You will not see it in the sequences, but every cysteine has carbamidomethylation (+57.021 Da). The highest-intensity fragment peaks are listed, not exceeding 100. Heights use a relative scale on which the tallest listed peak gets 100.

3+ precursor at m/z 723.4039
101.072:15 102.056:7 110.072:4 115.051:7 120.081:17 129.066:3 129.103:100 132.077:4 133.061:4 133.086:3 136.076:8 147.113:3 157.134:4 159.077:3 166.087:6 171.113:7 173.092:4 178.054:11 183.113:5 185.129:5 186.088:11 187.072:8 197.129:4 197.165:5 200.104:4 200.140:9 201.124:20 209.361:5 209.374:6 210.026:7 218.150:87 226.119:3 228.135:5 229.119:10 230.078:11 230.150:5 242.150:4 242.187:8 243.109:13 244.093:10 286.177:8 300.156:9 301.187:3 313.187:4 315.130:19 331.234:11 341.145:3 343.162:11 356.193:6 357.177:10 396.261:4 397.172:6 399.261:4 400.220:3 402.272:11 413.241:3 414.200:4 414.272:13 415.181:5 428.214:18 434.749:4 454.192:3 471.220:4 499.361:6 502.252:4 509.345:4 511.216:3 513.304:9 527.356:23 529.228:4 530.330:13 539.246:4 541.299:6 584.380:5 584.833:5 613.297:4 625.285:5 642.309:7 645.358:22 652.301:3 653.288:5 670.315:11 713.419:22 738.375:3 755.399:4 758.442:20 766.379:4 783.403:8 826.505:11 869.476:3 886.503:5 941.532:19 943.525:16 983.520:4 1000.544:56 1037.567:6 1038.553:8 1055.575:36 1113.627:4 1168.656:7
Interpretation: KTALLGELDNLGGQLDQAIKA
Reliability: 99%
PTMs: none | Chemical formula: C94H162N26O32 | Calculated monoisotopic mass: 2167.1848 Da | Precursor mass error: +2.3 ppm | Intensity explained: 71% | Order not fixed by the main ion series: K1-T2, K20-A21
Assignments: 101.072 -> Q immonium, 102.056 -> E immonium, 115.051 -> int. GG, 157.134 -> int. AL-CO, 159.077 -> int. GE-CO, 171.113 -> int. LG, 173.092 -> int. TA, 185.129 -> int. AL, 186.088 -> int. GQ, 187.072 -> int. GE, 200.104 -> int. QA, 200.140 -> y2-H2O, 201.124 -> y2-NH3, 218.150 -> y2, 228.135 -> int. NL, 229.119 -> int. LD, 230.078 -> int. DN, 230.150 -> b2, 242.150 -> int. QL, 242.187 -> int. IK, 243.109 -> int. GGQ, 244.093 -> int. DQ, 286.177 -> int. TAL, 300.156 -> int. LGE, 301.187 -> b3, 313.187 -> int. QAI, 315.130 -> int. DQA, 331.234 -> y3, 343.162 -> int. LDN, 356.193 -> int. LGGQ, 357.177 -> int. QLD, 396.261 -> b4-H2O, 399.261 -> int. TALL, 402.272 -> y4, 413.241 -> int. LLGE, 414.200 -> int. GQLD, 414.272 -> b4, 415.181 -> int. GELD, 428.214 -> int. LDQA, 434.749 -> y8-H2O^2, 499.361 -> a5, 509.345 -> b5-H2O, 513.304 -> y5-NH3, 527.356 -> b5, 530.330 -> y5, 584.380 -> b6, 584.833 -> b11^2, 645.358 -> y6, 713.419 -> b7, 758.442 -> y7, 826.505 -> b8, 869.476 -> y8-NH3, 886.503 -> y8, 941.532 -> b9, 943.525 -> y9, 983.520 -> y10-NH3, 1000.544 -> y10, 1037.567 -> b10-H2O, 1038.553 -> b10-NH3, 1055.575 -> b10, 1113.627 -> y11, 1168.656 -> b11

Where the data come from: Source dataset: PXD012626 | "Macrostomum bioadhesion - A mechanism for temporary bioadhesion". Source organism: Macrostomum lignano. Sample conditions: strain: DV1; material: tail tissue; extract: deglycosylated. Protease for the digest: Lys-N. The measurements used Q Exactive as the mass spectrometer and HCD for fragmentation.